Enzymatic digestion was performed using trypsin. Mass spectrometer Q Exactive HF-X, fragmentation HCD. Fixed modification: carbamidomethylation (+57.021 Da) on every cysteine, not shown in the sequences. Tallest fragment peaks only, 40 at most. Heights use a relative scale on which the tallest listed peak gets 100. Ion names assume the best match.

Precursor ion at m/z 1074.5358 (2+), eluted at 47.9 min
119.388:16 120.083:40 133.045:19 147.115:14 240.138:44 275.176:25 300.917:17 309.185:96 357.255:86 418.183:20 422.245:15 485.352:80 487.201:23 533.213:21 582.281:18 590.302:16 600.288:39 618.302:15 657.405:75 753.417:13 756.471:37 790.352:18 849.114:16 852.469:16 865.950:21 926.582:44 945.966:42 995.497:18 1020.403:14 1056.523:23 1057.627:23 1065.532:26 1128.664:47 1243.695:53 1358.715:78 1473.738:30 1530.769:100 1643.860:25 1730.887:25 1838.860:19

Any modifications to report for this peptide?
Yes, this peptide has deamidation on N9.

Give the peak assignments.
133.045  immonium C(cam)
147.115  y1
240.138  b3-H2O
357.255  y3
418.183  b4
485.352  y4
487.201  b5-H2O
590.302  a6
600.288  b6-H2O
618.302  b6
657.405  y6
756.471  y7
790.352  b8
865.950  y17^2
926.582  y9
945.966  y18^2
995.497  y19^2
1020.403  b10
1057.627  y10
1065.532  parent-H2O^2
1128.664  y11
1243.695  y12
1358.715  y13
1473.738  y14
1530.769  y15
1643.860  y16
1730.887  y17

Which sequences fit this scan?
GTVCSLGDN[Deamidated]DAMGLVGDKPLK, 99%

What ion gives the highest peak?
The signal at m/z 1530.769 is annotated y15: the last 15 residues (GDNDAMGLVGDKPLK), charge 1+.